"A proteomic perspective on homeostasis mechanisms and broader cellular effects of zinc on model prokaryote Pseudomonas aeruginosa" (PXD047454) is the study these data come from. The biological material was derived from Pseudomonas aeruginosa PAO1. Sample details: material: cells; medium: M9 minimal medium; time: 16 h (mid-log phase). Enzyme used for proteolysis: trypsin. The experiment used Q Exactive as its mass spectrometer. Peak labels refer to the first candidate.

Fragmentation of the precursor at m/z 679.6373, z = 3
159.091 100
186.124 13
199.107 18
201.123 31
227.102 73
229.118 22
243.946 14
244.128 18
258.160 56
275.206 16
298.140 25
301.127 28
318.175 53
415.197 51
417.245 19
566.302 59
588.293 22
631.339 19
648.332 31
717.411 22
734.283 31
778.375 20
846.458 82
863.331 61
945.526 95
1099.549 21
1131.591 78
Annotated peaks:
y3: 318.175
y4: 417.245
y6: 631.339
y7: 778.375
b2: 301.127
b6: 734.283
b7: 863.331
y2-H2O: 186.124
internal PEA: 298.140
Ranked matches:
1. YHGFDNEPEAVM[Oxidation]DVVNGK	0.90
Elemental formula: C88H129N23O31S; Precursor error: -2.2 ppm; Explained intensity: 25%; Bond coverage: 7 of 17; Residues the ladder does not order: Y1-H2, G3-N6, P8-V11, D13-V14, N16-K18
Probable co-eluting peptide: VEWVEVDLDKK/2 at m/z 680.36, with b2 229.118, y2 275.206, b3 415.197, y6 717.411, y7 846.458, y8 945.526